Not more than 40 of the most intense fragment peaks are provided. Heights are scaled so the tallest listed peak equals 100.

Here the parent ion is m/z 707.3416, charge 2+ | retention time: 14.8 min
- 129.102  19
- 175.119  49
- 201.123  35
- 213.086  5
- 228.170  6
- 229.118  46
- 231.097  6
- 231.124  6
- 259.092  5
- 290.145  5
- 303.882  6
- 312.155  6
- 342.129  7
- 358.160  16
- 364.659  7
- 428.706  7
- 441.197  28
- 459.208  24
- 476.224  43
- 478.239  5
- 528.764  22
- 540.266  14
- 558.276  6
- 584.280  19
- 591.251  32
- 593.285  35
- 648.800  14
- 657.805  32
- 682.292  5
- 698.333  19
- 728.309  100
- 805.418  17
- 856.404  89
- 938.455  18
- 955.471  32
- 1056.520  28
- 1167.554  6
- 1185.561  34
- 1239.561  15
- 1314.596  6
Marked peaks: y1+ 175.119; y2+ 290.145; y3+ 476.224; y4+ 591.251; y5+ 728.309; y5++ 364.659; y6+ 856.404; y6++ 428.706; y7+ 955.471; y7++ 478.239; y8+ 1056.520; y8++ 528.764; y9+ 1185.561; y9++ 593.285; y10+ 1314.596; y10++ 657.805; b2+ 229.118; b3+ 358.160; b4+ 459.208; b5+ 558.276; b8+ 938.455; b10+ 1239.561; y9-H2O+ 1167.554; y9-H2O++ 584.280; y10-H2O++ 648.800; b4-H2O+ 441.197; b5-H2O+ 540.266; b7-H2O+ 805.418; a2+ 201.123; precursor-H2O++ 698.333; ET-H2O internal 213.086; VK internal 228.170; ET internal 231.097; EE internal 259.092
Leading candidate: VEETVKHDWDR
Confidence: 99%
Mods: none
Formula: C61H92N18O21
Calculated monoisotopic mass: 1412.6684 Da
Precursor error: +0.1 ppm
Share of listed intensity explained: 94%
Bond coverage: 10 of 10
Source protein: Thioredoxin reductase 1, cytoplasmic (TXNRD1, Q16881)
Position in protein: 240-250
Protein's organism: Homo sapiens
Neutral mass: 1412.669 Da
Order taken from the database: none

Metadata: Source species: Homo sapiens. Recorded for this sample: material: right atrium biopsy; clinical group: mitral valve regurgitation; fraction: 12. Peptides were generated by digestion with trypsin. These are HCD spectra acquired on Q Exactive.